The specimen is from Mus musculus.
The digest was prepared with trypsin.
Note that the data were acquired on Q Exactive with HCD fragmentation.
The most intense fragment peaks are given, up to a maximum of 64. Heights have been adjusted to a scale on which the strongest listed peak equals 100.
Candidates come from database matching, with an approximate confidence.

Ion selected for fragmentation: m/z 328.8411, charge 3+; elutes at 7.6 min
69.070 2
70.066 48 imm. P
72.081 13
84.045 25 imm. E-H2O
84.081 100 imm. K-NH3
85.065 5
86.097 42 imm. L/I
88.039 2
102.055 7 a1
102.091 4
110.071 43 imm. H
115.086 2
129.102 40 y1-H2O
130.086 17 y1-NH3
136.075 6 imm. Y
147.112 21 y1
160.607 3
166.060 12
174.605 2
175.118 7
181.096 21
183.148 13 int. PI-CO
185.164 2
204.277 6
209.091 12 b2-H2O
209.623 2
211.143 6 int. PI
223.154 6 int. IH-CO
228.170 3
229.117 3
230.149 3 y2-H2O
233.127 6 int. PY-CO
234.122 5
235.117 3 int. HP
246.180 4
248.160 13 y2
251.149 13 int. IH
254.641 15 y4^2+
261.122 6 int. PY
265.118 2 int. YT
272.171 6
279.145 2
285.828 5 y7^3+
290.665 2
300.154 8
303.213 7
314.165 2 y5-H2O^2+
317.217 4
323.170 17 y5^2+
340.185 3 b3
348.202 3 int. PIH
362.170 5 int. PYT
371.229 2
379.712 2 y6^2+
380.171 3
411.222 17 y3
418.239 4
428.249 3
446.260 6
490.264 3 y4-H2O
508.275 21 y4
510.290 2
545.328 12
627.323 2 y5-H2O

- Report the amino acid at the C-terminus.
  Lysine, symbol K.

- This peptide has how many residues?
  Number of residues: 8.

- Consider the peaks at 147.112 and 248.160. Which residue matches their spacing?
  For a gap of 101.048, the match is threonine (T), with residue mass 101.048.

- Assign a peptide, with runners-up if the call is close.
  EPIHPYTK, probability 0.99